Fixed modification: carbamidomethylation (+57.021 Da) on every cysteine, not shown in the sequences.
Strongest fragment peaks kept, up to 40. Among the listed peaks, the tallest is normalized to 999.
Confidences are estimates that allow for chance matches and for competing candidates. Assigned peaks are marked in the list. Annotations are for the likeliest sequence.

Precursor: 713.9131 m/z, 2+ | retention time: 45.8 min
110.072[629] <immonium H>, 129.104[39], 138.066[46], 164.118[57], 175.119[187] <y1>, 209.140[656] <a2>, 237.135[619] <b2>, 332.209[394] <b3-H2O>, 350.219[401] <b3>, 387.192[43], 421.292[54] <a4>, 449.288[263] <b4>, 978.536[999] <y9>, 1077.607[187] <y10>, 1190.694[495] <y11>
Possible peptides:
- HVLVPNPIAPVDR | 80%
- HVLVEKAFTLNR | 10%
Different peptides fit this precursor.

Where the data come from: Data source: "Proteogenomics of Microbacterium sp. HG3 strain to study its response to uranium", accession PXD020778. The sample originates from Microbacterium sp. The sample: strain: HG3. Enzyme: trypsin. Measured on Q Exactive HF.